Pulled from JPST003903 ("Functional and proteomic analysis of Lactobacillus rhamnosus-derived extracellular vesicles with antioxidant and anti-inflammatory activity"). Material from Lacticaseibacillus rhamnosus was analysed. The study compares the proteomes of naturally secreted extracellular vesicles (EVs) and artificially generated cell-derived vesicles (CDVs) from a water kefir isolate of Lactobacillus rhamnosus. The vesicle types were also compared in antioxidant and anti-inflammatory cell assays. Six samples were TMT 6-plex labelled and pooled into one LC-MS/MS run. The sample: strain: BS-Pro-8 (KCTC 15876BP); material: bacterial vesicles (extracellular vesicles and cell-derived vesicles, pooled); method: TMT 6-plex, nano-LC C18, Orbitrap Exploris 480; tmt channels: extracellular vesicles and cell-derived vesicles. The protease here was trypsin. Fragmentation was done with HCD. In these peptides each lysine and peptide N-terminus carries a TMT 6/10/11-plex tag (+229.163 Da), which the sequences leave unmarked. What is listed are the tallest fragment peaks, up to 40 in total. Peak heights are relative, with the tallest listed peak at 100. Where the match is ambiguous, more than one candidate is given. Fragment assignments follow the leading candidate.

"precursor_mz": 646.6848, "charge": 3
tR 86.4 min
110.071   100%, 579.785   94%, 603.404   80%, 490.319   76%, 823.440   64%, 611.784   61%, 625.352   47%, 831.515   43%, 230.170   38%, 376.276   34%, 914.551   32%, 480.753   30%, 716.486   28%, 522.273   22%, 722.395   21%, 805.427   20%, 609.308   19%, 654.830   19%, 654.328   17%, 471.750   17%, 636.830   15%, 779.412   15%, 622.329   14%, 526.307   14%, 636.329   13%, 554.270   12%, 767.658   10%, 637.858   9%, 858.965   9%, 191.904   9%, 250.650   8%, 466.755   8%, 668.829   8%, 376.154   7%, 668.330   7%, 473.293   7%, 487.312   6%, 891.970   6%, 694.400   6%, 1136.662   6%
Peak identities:
110.071  immonium H
603.404  y3
490.319  y2
823.440  b5
611.784  b8^2
625.352  prec-CH4SO^3
831.515  y5
230.170  cleaved tag
376.276  y1
914.551  y6-CH4SO
480.753  b6^2
716.486  y4
522.273  b2
722.395  b4
805.427  b5-H2O
609.308  b3
471.750  b6-H2O^2
554.270  b7^2
668.829  b9^2 M+1
376.154  internal M[Oxidation]DI
668.330  b9^2
473.293  y2-NH3
694.400  a4
Matches:
#1 YESLTHM[Oxidation]DIINK | 0.99
Calculated monoisotopic mass: 1937.0334 Da | Precursor error: -0.4 ppm | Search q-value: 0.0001 | Protein: Uridylate kinase (pyrH, A0A0E3CRF6) | Position in protein: 180-191 | Measured neutral mass: 1937.033 Da